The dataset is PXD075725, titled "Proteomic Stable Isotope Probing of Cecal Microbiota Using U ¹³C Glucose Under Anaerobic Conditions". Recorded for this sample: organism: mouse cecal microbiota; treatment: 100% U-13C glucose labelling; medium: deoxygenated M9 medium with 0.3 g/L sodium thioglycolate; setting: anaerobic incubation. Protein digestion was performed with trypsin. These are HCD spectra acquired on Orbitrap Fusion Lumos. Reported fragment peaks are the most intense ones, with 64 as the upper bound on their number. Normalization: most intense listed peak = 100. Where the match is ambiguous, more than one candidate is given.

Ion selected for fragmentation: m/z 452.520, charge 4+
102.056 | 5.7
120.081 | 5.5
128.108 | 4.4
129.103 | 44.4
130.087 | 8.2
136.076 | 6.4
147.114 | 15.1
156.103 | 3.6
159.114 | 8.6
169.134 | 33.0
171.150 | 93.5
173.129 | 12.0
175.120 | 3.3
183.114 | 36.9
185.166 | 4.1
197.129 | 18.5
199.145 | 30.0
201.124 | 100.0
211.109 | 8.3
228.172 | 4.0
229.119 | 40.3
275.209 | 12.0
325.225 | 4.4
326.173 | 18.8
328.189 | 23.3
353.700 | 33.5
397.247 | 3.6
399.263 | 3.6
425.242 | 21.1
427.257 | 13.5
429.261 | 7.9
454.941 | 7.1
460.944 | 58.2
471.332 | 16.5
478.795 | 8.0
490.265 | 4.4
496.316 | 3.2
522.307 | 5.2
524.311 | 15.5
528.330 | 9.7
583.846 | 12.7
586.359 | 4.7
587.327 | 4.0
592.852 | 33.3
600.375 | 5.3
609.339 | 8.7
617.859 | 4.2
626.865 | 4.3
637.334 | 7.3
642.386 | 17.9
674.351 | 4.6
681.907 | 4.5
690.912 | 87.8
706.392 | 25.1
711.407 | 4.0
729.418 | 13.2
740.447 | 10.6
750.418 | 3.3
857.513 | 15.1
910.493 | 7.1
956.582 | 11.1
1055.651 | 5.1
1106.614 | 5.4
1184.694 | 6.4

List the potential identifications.
  VVEVPVEVVKEEPVKK: firm

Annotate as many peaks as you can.
147.114 y1 | 275.209 y2 | 471.332 y4 | 600.375 y5 | 729.418 y6 | 857.513 y7 | 429.261 y7²⁺ | 956.582 y8 | 478.795 y8²⁺ | 1055.651 y9 | 528.330 y9²⁺ | 1184.694 y10 | 592.852 y10²⁺ | 642.386 y11²⁺ | 690.912 y12²⁺ | 460.944 y12³⁺ | 740.447 y13²⁺ | 199.145 b2 | 328.189 b3 | 427.257 b4 | 524.311 b5 | 129.103 y1-H2O | 130.087 y1-NH3 | 711.407 y6-H2O | 583.846 y10-H2O²⁺ | 681.907 y12-H2O²⁺ | 171.150 a2 | 399.263 a4 | 496.316 a5 | 169.134 int VP-CO | 197.129 int VP | 201.124 int VE-CO | 211.109 int VE-H2O | 228.172 int VK | 229.119 int VE | 325.225 int PVK | 326.173 int EVP | 425.242 int VEVP | 102.056 imm(E)

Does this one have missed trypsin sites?
Missed after K10 and K15; count 2.

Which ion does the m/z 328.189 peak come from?
Identity of m/z 328.189: b3 - the first 3 residues (VVE), charge 1+.

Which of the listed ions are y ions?
y1, y2, y4, y5, y6, y7, y8, y9, y10, y11, y12 and y13.

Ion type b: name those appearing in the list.
b2, b3, b4 and b5.